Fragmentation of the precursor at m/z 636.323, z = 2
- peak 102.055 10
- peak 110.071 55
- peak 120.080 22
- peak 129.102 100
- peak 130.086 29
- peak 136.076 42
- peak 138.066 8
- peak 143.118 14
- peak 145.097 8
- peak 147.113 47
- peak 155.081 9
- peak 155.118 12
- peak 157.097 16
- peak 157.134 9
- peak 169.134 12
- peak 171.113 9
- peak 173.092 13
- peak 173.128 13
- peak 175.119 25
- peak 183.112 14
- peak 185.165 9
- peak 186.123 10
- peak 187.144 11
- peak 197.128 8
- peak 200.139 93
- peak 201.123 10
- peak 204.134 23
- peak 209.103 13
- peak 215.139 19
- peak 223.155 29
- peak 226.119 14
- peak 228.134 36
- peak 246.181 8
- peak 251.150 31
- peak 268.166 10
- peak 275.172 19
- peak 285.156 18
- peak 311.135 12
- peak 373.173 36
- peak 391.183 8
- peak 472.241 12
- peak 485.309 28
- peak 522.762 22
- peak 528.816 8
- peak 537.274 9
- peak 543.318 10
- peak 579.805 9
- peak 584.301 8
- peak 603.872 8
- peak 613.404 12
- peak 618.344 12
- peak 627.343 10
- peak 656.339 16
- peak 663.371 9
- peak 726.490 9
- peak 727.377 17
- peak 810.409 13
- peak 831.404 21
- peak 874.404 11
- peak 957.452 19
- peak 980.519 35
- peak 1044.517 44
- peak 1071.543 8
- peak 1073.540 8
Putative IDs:
  NIGIM(ox)AH(ox)IDAGK (confidence 70%)
Ion assignments: 129.102 y1-H2O | 200.139 a2 | 110.071 imm(H) | 147.113 y1 | 1044.517 y10 | 228.134 b2 | 373.173 y4-NH3 | 980.519 y10-CH4SO | 130.086 y1-NH3 | 204.134 y2 | 522.762 y10^2+ | 275.172 y3 | 285.156 b3 | 727.377 y7 | 656.339 y6 | 810.409 y8-CH4SO | 874.404 y8 | 186.123 y2-H2O

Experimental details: The sample originates from Prevotella intermedia ATCC 25611 = DSM 20706. Recorded for this sample: strain: ATCC 25611; medium: brain-heart infusion and tryptic soy broth with hemin, vitamin K and cysteine; time: 24 h growth. Protein cleavage by trypsin. Data were collected on Orbitrap Fusion Lumos.